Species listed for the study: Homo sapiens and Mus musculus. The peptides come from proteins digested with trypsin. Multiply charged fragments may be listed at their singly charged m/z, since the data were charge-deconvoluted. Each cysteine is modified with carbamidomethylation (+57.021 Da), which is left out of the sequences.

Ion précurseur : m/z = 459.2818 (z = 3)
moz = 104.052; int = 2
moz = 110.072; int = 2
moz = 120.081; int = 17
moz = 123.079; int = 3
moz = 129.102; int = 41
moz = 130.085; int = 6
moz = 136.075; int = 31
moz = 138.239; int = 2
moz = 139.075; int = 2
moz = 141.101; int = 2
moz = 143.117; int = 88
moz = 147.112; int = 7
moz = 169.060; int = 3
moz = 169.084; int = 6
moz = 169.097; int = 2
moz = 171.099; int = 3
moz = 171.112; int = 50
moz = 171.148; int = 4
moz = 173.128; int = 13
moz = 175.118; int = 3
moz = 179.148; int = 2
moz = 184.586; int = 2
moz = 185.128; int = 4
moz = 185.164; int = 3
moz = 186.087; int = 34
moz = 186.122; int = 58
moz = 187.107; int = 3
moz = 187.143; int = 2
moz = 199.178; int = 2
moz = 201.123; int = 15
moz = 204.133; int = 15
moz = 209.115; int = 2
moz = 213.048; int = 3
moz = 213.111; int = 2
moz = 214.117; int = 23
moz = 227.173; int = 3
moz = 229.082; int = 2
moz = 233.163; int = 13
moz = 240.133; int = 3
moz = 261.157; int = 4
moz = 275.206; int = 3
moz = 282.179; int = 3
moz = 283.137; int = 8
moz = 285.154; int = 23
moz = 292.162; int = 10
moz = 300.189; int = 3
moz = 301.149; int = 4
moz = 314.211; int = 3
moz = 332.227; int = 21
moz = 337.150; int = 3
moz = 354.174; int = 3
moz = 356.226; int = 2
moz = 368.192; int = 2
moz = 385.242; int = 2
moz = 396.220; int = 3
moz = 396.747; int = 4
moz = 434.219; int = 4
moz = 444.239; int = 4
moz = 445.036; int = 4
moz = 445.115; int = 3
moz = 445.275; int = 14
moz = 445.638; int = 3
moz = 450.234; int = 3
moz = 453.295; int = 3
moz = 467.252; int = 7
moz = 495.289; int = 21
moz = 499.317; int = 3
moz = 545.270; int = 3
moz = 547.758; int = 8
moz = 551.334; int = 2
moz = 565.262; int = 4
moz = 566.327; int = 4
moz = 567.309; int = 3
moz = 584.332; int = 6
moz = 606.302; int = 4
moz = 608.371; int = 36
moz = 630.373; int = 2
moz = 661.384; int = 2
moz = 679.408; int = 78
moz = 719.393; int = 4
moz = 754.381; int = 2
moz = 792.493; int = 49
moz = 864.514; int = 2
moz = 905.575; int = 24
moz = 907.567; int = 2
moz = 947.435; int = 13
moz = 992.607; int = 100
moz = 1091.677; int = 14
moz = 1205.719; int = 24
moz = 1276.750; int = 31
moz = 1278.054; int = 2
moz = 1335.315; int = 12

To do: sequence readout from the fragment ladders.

The precursor, m/z 459.2818 with charge state 3+, has neutral mass 1374.824 Da.

y series, read from the C-terminus, beginning at water plus a proton (19.018):
y1 147.112: +128.094 = K
y2 204.133: +57.021 = G
y3 332.227: +128.094 = K
y4 495.289: +163.062 = Y
y5 608.371: +113.082 = L/I
y6 679.408: +71.037 = A
y7 792.493: +113.085 = L/I
y8 905.575: +113.082 = L/I
y9 992.607: +87.032 = S
y10 1091.677: +99.070 = V
y11 1205.719: +114.042 = N
y12 1276.750: +71.031 = A
Intact peptide (MH+) less the final y ion: 99.08 = V

b series, read from the N-terminus, beginning at a proton (1.007):
b2 171.112: +170.105 = a gap that fits A + V, or G + L/I (order open)
b3 285.154: +114.042 = N
b? 584.332: +299.178 = a gap that fits L/I + W (order open)

Spectrum assigned to VANVSLLALYKGK (calc. 1374.823 Da). The ladders do not distinguish L from I.

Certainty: confident, 99%
Fragment ions: 147.112 y1 | 204.133 y2 | 332.227 y3 | 495.289 y4 | 608.371 y5 | 679.408 y6 | 792.493 y7 | 396.747 y7 2+ | 905.575 y8 | 453.295 y8 2+ | 992.607 y9 | 1091.677 y10 | 1205.719 y11 | 1276.750 y12 | 171.112 b2 | 285.154 b3 | 584.332 b6 | 129.102 y1-H2O | 130.085 y1-NH3 | 186.122 y2-H2O | 187.107 y2-NH3 | 630.373 y12-NH3 2+ | 566.327 b6-H2O | 567.309 b6-NH3 | 864.514 b9-NH3 | 143.117 a2 | 173.128 int(SL-CO) | 185.128 int(LA) | 186.087 int(AN) | 199.178 int(LL-CO) | 201.123 int(SL) | 214.117 int(NV) | 227.173 int(LL) | 282.179 int(VSL-H2O) | 283.137 int(NVS-H2O) | 292.162 int(YK) | 300.189 int(VSL) | 301.149 int(NVS) | 385.242 int(SLLA) | 136.075 imm Y